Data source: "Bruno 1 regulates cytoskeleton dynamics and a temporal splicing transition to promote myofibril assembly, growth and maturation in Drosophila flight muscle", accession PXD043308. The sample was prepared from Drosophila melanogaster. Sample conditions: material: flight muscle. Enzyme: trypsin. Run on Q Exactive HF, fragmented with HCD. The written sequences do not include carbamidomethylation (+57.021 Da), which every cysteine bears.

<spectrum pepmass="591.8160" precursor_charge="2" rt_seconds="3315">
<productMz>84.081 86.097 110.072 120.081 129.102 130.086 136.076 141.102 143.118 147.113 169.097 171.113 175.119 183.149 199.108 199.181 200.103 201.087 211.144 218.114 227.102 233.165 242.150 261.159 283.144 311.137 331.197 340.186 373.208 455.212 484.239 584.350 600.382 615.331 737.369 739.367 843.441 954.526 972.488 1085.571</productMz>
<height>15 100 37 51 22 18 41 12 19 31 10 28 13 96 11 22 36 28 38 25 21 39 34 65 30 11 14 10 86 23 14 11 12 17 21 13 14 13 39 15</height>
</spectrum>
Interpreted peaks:
* 147.113 = y1+ +K
* 373.208 = y3+ +PE
* 615.331 = y5+ +LE
* 843.441 = y7+ +DI
* 972.488 = y8+ +E
* 1085.571 = y9+ +L
* 211.144 = b2+ +PL
* 340.186 = b3+ +E
* 455.212 = b4+ +D
* 129.102 = y1-H2O+
* 130.086 = y1-NH3+
* 484.239 = y4-H2O+
* 183.149 = a2+
* 199.108 = internal EP-CO
* 227.102 = internal EP
* 84.081 = immonium K-NH3
* 86.097 = immonium L/I
Candidate: PLEDILEPEK
Certainty: confident
Lower-ranked matches: none
Mods: none | Explained intensity: 49% | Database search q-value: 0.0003 | Protein match: 205 kDa microtubule-associated protein (Map205, P23226) | Taxon: Drosophila melanogaster | Precursor neutral mass: 1181.617 Da | Order not fixed by the main ion series: L6-E7, P8-E9